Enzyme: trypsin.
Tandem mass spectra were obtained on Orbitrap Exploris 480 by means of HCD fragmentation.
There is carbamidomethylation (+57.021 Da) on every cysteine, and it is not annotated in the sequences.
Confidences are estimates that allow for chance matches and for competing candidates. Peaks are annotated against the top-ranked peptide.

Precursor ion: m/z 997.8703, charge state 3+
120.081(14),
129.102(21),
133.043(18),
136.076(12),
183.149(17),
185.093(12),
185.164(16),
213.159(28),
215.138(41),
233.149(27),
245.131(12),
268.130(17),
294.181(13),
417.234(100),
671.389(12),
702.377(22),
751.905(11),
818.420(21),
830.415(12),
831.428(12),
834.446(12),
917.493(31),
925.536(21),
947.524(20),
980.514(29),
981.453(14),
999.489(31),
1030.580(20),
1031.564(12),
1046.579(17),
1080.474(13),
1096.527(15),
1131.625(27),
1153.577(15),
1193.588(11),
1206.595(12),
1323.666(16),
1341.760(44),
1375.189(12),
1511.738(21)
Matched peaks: y(2) at 233.149; y(4) at 417.234; y(8) at 818.420; y(9) at 917.493; y(10) at 1030.580; y(11) at 1131.625; y(13) at 1341.760; y(13)(2+) at 671.389; b(2) at 213.159; b(9) at 947.524; b(10) at 1046.579; y(2)-18 at 215.138; a(2) at 185.164; int PS at 185.093; immonium C(cam) at 133.043; immonium Y at 136.076
Ranked matches:
1. VLLGSVTNYVTANASCPITIVKDSAPSTI - strong
Modified residues: only the fixed ones | Molecular formula: C131H219N33O44S | Precursor error: +8.6 ppm | Backbone bonds with an ion: 10 of 28 | Observed mass: 2990.589 Da | Stretches of unproven order: V1-L2, L3-Y9, T11-C16, P17-I18, K22-A25, P26-S27, T28-I29